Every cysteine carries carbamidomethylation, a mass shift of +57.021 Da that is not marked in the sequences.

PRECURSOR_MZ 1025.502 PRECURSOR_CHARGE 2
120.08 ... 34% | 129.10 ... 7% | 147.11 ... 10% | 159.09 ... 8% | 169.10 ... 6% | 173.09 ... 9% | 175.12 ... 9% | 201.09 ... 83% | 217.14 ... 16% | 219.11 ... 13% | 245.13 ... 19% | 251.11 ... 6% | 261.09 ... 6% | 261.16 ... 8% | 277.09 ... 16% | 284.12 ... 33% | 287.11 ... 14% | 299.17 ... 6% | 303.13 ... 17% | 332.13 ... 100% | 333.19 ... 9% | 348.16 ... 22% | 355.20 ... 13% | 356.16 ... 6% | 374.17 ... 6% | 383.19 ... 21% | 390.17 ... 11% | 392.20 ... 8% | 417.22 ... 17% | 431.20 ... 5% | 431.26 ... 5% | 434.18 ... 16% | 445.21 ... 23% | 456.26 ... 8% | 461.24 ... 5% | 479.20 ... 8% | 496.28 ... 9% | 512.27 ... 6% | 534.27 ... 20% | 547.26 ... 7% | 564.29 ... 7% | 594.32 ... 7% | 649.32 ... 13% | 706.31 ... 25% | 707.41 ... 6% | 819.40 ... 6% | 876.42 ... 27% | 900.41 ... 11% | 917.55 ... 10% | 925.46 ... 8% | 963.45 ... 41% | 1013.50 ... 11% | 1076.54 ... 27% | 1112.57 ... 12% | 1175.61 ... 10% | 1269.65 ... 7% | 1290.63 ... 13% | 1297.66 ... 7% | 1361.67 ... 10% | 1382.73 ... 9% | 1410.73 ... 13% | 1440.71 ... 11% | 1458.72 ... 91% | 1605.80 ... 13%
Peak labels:
y1 147.11
y2 333.19
y4 534.27
y6 706.31
y7 819.40
y8 876.42
y9 963.45
y10 1076.54
y11 1175.61
y12 1290.63
y13 1361.67
y14 1458.72
y15 1605.80
y17 2+ 925.46
b2 201.09
b3 332.13
b4 445.21
y1-H2O 129.10
y14-H2O 1440.71
a2 173.09
a4 417.22
int(PA) 169.10
int(ML-CO) 217.14
int(ML) 245.13
int(EM) 261.09
int(LF) 261.16
int(PAD) 284.12
int(EML-H2O) 356.16
int(EML) 374.17
int(PADV) 383.19
int(MLF) 392.20
int(PADVL) 496.28
Imm-F 120.08
Imm-W 159.09
Peptide matches:
1. AEMLFPADVLSGLGDSNWK (prob. 99%)
Monoisotopic mass: 2048.9877 Da
Explained intensity: 71%
Bonds covered: 15 of 18
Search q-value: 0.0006
Precursor neutral mass: 2048.989 Da
Order not shown by the fragments: A1-E2, G14-D15, S16-N17

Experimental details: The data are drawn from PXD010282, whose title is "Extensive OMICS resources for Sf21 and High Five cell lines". Species listed for the study: Spodoptera frugiperda and Trichoplusia ni. Sample details: strain: Sf21; material: cells; extract: tryptic peptides, high pH reversed-phase prefractionated; method: MaxQuant Andromeda peak list, HCD FTMS. Protease: trypsin. Charge deconvolution was applied to those fragments whose charge was readable.